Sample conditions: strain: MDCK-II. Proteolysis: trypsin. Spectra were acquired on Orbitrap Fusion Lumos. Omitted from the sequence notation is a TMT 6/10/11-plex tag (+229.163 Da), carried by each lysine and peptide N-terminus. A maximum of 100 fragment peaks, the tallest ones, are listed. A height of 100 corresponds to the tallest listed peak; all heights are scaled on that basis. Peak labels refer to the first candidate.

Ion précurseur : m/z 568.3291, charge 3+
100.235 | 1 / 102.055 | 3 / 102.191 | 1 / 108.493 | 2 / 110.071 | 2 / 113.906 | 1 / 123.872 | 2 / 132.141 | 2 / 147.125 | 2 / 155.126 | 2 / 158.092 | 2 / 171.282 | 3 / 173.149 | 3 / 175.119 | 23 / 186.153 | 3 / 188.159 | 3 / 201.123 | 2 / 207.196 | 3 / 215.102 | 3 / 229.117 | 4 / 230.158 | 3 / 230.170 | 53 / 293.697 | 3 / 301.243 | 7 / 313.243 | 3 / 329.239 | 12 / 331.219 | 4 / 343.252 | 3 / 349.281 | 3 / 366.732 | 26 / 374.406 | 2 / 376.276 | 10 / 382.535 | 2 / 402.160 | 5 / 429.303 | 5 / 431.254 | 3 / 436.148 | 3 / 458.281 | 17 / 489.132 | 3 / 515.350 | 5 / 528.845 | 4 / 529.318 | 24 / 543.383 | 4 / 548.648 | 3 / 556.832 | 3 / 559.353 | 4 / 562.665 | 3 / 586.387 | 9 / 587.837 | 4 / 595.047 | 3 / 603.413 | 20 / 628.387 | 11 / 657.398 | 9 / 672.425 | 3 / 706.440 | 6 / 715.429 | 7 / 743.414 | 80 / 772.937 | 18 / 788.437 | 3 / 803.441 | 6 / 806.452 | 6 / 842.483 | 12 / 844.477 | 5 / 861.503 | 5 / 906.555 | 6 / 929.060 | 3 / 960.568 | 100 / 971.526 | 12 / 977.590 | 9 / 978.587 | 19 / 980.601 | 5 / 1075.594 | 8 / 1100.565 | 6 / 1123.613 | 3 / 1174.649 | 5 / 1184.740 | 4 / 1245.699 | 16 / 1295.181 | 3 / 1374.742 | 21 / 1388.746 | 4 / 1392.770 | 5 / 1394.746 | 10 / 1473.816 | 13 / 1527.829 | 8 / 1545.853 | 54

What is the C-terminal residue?
Arginine, symbol R.

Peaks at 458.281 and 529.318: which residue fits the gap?
Between the peaks lies a gap of 71.037, matching alanine (A), for which the residue mass is 71.037.

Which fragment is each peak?
175.119	y1
603.413	y3
366.732	y4++
861.503	y5
431.254	y5++
960.568	y6
1075.594	y7
587.837	y8++
1245.699	y9
1374.742	y10
329.239	b1
458.281	b2
529.318	b3
628.387	b4
743.414	b5
842.483	b6
971.526	b7
1100.565	b8
158.092	y1-NH3
515.350	y2-NH3
586.387	y3-NH3
293.697	y3-NH3++
715.429	y4-NH3
844.477	y5-NH3
301.243	a1
201.123	internal VE-CO
215.102	internal VD
229.117	internal VE
429.303	internal AK
102.055	imm(E)
230.170	cleaved tag

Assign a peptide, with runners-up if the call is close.
VEAVDVEEAKR (0.99)

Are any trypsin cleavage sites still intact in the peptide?
No cut occurred after K10, so the count is 1.

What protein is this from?
DNA replication licensing factor MCM4 (MCM4, A0A8I3SBE9), residues 805 to 815; the same sequence is also encoded elsewhere (other genes: 2).

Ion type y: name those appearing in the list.
y1, y3, y4, y5, y6, y7, y8, y9 and y10.

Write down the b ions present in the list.
b1, b2, b3, b4, b5, b6, b7 and b8.